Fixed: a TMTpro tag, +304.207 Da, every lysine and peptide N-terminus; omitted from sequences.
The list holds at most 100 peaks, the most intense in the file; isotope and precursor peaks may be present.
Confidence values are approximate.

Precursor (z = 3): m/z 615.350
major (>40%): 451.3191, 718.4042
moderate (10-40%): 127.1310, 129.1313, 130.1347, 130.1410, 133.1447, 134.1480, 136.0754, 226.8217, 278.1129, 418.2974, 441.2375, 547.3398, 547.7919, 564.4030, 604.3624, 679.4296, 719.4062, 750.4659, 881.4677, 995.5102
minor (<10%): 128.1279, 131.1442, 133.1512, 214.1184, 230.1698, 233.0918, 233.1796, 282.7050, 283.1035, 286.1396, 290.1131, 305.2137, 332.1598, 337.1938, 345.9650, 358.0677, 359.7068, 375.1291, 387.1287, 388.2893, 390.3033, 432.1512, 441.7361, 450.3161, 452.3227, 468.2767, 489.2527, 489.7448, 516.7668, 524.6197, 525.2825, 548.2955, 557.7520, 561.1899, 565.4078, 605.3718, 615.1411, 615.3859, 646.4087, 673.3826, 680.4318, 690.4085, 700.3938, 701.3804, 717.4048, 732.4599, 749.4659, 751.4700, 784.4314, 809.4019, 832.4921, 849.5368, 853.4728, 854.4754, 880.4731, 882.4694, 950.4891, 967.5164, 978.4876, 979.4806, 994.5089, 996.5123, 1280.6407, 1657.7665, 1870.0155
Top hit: LEGNYNVADIK
Conf.: 99%
Theoretical neutral mass: 1843.0337 Da; Explained intensity: 80%; Measured neutral mass: 1843.028 Da; Residues whose order the peaks leave open: none
Fragment matches:
451.32  y1 +K
564.40  y2 +I
282.71  y2²⁺
679.43  y3 +D
750.47  y4 +A
849.54  y5 +V
418.30  b1 +L
547.34  b2 +E
604.36  b3 +G
718.40  b4 +N
881.47  b5 +Y
995.51  b6 +N
1280.64  b9 +VAD
732.46  y4-H2O
700.39  b4-H2O
701.38  b4-NH3
978.49  b6-NH3
390.30  a1
690.41  a4
853.47  a5
967.52  a6
214.12  int NV
278.11  int NY
286.14  int VAD
136.08  immonium Y
305.21  cleaved tag
127.13  reporter ion
128.13  reporter ion
129.13  reporter ion
130.13  reporter ion
130.14  reporter ion
131.14  reporter ion
133.14  reporter ion
133.15  reporter ion
134.15  reporter ion
452.32  y1 isotope
565.41  y2 isotope
680.43  y3 isotope
719.41  b4 isotope
751.47  y4 isotope
854.48  a5 isotope
882.47  b5 isotope
996.51  b6 isotope

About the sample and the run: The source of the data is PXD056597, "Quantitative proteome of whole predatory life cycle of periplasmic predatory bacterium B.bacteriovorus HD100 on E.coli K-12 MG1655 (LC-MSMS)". The biological material was derived from Bdellovibrio bacteriovorus HD100. Sample conditions: strain: HD100 and K-12 MG1655; material: cell pellet; genotype: wild type; medium: Ca/HEPES buffer. The enzyme used for digestion was trypsin. The peptides were measured on Orbitrap Fusion Lumos.